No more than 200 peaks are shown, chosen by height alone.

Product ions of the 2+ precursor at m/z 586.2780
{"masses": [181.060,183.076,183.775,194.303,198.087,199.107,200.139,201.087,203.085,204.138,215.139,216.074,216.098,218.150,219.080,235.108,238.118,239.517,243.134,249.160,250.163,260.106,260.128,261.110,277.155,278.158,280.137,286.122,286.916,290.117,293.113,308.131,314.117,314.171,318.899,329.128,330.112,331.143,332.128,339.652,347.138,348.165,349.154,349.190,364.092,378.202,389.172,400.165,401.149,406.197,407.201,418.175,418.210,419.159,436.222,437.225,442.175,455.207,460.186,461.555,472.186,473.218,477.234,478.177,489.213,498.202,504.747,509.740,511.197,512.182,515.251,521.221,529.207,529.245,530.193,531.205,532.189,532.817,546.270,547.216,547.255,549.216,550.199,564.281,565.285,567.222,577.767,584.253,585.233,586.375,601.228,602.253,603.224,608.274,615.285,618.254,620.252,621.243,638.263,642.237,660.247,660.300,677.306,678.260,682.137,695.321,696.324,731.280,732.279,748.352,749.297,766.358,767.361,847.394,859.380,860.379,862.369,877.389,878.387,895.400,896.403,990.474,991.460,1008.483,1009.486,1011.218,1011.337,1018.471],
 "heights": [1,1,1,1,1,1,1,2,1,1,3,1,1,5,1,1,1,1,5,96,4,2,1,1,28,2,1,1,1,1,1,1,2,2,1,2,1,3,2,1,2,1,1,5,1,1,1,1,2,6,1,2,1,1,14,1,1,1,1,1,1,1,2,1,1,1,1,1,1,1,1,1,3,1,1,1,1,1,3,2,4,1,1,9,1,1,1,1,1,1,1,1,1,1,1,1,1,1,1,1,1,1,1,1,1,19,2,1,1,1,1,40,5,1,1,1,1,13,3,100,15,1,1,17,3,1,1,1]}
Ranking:
  YLEAMQSMAK [high]
Monoisotopic mass: 1170.5413 Da; Matched intensity: 91%; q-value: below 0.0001; Species: Chaetomium thermophilum; Neutral mass: 1170.541 Da; Residues whose order the peaks leave open: A9-K10
Fragment annotation:
183.076,int(EA-H2O)
198.087,int(QS-H2O)
200.139,y2-H2O+
201.087,int(EA)
203.085,int(AM)
215.139,int(LE-CO)
216.098,int(QS)
218.150,y2+
219.080,int(SM)
243.134,int(LE)
249.160,a2+
250.163,a2+ isotope
260.106,int(MQ)
261.110,int(MQ) isotope
277.155,b2+
278.158,b2+ isotope
290.117,int(SMA)
314.117,int(EAM-H2O)
314.171,int(LEA)
329.128,int(MQS-H2O)
331.143,int(AMQ)
332.128,int(EAM)
339.652,y6-NH3++
347.138,int(MQS)
348.165,y6++
349.190,y3+
378.202,a3+
406.197,b3+
407.201,b3+ isotope
418.175,int(AMQS)
418.210,y4-H2O+
436.222,y4+
437.225,y4+ isotope
460.186,int(EAMQ)
477.234,b4+
478.177,int(MQSM)
504.747,y9++
546.270,y5-H2O+
547.255,y5-NH3+
564.281,y5+
565.285,y5+ isotope
577.767,precursor-NH3++
608.274,b5+
677.306,y6-H2O+
695.321,y6+
696.324,y6+ isotope
748.352,y7-H2O+
766.358,y7+
767.361,y7+ isotope
877.389,y8-H2O+
878.387,y8-H2O+ isotope
895.400,y8+
896.403,y8+ isotope
990.474,y9-H2O+
991.460,y9-NH3+
1008.483,y9+
1009.486,y9+ isotope

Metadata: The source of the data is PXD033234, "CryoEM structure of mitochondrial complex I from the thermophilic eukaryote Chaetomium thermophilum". Sample: Thermochaetoides thermophila. Sample conditions: material: purified mitochondrial complex I. For digestion, trypsin was used. The instrument was Orbitrap Fusion Lumos, and the fragmentation method was HCD.